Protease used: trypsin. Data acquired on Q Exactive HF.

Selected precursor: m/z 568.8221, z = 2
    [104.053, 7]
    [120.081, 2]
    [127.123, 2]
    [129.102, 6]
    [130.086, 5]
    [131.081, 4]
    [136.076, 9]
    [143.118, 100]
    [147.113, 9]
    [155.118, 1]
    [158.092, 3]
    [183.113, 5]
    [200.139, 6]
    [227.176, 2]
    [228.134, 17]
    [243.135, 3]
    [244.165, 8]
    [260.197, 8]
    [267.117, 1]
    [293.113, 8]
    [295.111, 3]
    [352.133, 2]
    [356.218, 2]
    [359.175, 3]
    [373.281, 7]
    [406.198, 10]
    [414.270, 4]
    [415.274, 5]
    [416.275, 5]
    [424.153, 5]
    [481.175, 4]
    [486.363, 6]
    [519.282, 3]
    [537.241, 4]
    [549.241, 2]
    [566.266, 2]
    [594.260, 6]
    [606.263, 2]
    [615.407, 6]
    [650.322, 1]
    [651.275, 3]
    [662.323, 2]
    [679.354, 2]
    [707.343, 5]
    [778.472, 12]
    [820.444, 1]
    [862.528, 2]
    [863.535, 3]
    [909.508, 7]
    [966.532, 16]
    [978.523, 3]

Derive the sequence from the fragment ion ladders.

Precursor at m/z 568.8221 and 2+, hence neutral mass 1135.630 Da.

Starting from water plus a proton (19.018), the y series reads from the C-terminus:
y1 147.113: +128.095 = K
y2 260.197: +113.084 = L/I
y3 373.281: +113.084 = L/I
y4 486.363: +113.082 = L/I
y5 615.407: +129.044 = E
y6 778.472: +163.065 = Y
y7 909.508: +131.036 = M
y8 966.532: +57.024 = G
From the end of the y ladder to the whole peptide (MH+): 170.10 = L/I with the terminal +57.02

b series, N-terminal residue first, counted from a proton (1.007):
b2 228.134: +227.127 = tentatively A + R, or L/I + N, or Q + V, order unknown
b3 359.175: +131.041 = M
b5 651.275: +292.100 = tentatively E + Y, order unknown

Answer: the peptide is (+57.02)-LGMYELLLK, with calculated mass 1135.631 Da. The steps do not tell L from I, so the letters chosen there are not shown by the ladders.

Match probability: 0.85
Peak labels:
mz,ion
147.11,y1
260.20,y2
373.28,y3
486.36,y4
615.41,y5
778.47,y6
909.51,y7
966.53,y8
228.13,b2
359.18,b3
651.28,b5
129.10,y1-H2O
130.09,y1-NH3
143.12,a1
200.14,a2
227.18,internal-LL
243.14,internal-EL
267.12,internal-MY-CO
293.11,internal-YE
295.11,internal-MY
352.13,internal-GMY
356.22,internal-ELL
406.20,internal-YEL
424.15,internal-MYE
481.18,internal-GMYE
519.28,internal-YELL
537.24,internal-MYEL
104.05,immonium M
136.08,immonium Y